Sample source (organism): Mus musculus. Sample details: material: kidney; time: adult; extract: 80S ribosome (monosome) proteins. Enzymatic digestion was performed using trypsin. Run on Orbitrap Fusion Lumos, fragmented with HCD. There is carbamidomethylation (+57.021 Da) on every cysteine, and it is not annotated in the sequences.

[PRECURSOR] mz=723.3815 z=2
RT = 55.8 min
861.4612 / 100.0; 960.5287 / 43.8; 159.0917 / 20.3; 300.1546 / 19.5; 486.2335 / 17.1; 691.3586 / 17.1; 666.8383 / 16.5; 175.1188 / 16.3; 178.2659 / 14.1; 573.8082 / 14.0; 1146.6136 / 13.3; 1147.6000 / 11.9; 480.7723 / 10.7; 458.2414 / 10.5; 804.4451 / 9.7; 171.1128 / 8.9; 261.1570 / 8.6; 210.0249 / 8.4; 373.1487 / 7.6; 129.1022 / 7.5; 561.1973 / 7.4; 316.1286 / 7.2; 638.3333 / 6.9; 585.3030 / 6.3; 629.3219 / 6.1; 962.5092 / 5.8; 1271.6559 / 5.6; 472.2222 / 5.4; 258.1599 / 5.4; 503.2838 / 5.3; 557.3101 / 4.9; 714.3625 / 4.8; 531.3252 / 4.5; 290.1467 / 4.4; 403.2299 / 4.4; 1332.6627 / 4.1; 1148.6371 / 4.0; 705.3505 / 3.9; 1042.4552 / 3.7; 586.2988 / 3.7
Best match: LGEWVGLCKIDR
Estimated confidence: 99%
Other candidates: none
Mods: only the fixed ones
Formula: C64H104N18O18S
Mass error: -0.8 ppm
Share of listed intensity explained: 80%
Bond coverage: 11 of 11
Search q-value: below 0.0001
Source protein: Small ribosomal subunit protein eS12 (Rps12, P63323)
Residues: 85-96
Protein's organism: Mus musculus
Fragment matches: 175.1188 -> y1 +R | 290.1467 -> y2 +D | 403.2299 -> y3 +I | 531.3252 -> y4 +K | 691.3586 -> y5 +C | 804.4451 -> y6 +L | 861.4612 -> y7 +G | 960.5287 -> y8 +V | 480.7723 -> y8 2+ | 1146.6136 -> y9 +W | 573.8082 -> y9 2+ | 638.3333 -> y10 2+ +E | 1332.6627 -> y11 +G | 666.8383 -> y11 2+ | 171.1128 -> b2 +LG | 300.1546 -> b3 +E | 486.2335 -> b4 +W | 585.3030 -> b5 +V | 1271.6559 -> b11 | 629.3219 -> y10-H2O 2+ | 458.2414 -> a4 | 557.3101 -> a5 | 316.1286 -> EW internal | 373.1487 -> GEW internal | 472.2222 -> GEWV internal | 159.0917 -> Imm-W